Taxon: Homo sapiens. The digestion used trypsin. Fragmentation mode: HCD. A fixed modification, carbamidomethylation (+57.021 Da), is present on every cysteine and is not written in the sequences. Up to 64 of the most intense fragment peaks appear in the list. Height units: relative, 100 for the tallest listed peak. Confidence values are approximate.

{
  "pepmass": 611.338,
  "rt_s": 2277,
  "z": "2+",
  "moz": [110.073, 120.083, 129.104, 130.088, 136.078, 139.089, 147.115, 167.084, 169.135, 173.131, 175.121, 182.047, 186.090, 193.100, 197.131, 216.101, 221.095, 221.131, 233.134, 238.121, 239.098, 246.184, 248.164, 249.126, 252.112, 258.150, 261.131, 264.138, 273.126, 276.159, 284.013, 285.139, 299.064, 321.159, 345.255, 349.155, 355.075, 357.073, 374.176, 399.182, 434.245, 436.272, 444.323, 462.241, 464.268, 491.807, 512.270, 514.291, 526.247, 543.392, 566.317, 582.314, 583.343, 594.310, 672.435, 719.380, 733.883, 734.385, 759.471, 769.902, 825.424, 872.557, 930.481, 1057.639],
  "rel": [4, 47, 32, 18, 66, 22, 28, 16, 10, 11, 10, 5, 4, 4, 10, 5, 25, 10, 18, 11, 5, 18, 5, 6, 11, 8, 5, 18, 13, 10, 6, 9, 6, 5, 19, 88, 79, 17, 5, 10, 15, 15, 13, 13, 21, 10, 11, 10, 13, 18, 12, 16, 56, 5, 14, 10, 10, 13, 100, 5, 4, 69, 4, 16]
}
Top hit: YGQISEVVVVK isolated at M+1 (prob. 90%)
Explained intensity: 49%
Bonds covered: 10 of 10
Species: Homo sapiens
Neutral mass: 1220.661 Da (M+1 peak)
Order taken from the database: none
Ion assignments:
* 147.115 = y1
* 246.184 = y2
* 345.255 = y3
* 444.323 = y4
* 543.392 = y5
* 672.435 = y6
* 759.471 = y7
* 872.557 = y8
* 1057.639 = y10
* 221.095 = b2
* 349.155 = b3
* 462.241 = b4
* 129.104 = y1-18
* 130.088 = y1-17
* 491.807 = y9-18^2+
* 193.100 = a2
* 321.159 = a3
* 434.245 = a4
* 186.090 = GQ internal
* 136.078 = imm. Y